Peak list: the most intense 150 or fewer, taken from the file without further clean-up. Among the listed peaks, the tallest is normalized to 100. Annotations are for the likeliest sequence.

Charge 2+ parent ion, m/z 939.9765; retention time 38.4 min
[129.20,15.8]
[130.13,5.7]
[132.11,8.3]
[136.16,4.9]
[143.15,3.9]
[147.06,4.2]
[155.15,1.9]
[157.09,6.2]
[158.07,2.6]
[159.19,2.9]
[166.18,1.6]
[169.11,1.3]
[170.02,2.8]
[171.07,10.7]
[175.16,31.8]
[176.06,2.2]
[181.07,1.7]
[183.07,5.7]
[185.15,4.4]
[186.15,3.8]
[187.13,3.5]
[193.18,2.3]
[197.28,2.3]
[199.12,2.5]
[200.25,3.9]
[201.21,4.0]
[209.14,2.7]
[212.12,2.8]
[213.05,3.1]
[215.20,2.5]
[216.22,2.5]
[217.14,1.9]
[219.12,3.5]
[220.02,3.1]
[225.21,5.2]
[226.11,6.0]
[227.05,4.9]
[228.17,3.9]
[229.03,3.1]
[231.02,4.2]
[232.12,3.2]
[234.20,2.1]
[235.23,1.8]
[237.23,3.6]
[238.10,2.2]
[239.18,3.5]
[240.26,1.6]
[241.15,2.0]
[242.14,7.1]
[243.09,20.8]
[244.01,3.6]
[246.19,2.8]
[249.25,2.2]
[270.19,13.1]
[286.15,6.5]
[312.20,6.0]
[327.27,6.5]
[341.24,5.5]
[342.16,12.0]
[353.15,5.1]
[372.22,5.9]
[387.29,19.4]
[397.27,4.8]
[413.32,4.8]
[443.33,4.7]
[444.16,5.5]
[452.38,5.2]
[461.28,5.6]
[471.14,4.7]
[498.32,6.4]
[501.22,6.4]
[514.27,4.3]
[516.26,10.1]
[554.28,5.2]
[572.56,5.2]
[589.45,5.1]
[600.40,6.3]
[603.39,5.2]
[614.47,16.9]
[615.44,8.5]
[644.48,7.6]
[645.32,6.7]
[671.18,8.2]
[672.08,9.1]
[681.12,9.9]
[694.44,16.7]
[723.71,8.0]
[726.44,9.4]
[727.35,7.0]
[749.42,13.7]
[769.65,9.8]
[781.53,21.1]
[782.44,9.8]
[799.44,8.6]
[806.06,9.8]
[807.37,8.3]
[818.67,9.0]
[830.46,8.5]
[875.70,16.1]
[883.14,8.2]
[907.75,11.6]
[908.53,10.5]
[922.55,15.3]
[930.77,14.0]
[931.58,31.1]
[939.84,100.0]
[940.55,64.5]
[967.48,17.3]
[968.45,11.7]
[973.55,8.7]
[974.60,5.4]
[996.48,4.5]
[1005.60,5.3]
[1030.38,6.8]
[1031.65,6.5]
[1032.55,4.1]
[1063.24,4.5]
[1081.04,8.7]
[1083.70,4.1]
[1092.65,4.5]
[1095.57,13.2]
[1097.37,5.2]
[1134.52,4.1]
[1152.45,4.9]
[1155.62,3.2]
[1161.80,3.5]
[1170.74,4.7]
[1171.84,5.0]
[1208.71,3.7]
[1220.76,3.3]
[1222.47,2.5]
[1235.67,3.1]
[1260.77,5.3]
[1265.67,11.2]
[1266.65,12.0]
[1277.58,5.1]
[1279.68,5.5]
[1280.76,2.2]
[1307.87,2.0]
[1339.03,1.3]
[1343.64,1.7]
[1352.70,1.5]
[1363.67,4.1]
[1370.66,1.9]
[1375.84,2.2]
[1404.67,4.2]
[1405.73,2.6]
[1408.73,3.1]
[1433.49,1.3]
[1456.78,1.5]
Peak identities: y1+ +R = 175.16 | y3+ +PD = 387.29 | y4+ +E = 516.26 | y5+ +K = 644.48 | y6+ +W = 830.46 | y7+ +H = 967.48 | y8+ +K = 1095.57 | y9+ +I = 1208.71 | y10+ +A = 1279.68 | y11+ +E = 1408.73 | y12++ +E = 769.65 | y14++ +QV = 883.14 | b2+ +NQ = 243.09 | b3+ +V = 342.16 | b4+ +E = 471.14 | b5+ +E = 600.40 | b6+ +A = 671.18 | b10+ = 1235.67 | b11+ +K = 1363.67 | y1-H2O+ = 157.09 | b2-NH3+ = 226.11 | a2+ = 215.20 | a4+ = 443.33 | p-H2O++ = 930.77 | immonium W = 159.19 | y7+ 13C = 968.45 | y10+ 13C = 1280.76
Best hit: NQVEEAIKHWKEPDR
Confidence: 0.99
Calculated mass: 1877.9384 Da | Intensity explained: 22% | Bonds covered: 13 of 14 | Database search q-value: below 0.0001 | Protein: Trehalase (MSMEG_4535, A0R0W9) | Residues: 437-451 | Observed mass: 1877.938 Da

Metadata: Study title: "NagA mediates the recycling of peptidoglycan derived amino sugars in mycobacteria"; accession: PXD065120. Sample organism: Mycolicibacterium smegmatis. Sample details: material: whole cells; medium: Middlebrook 7H9; time: mid-exponential phase (OD600 0.8); genotype: wild type. The digesting enzyme was trypsin. Instrument | Orbitrap Fusion. Expect fragment mass errors of up to 0.5 m/z.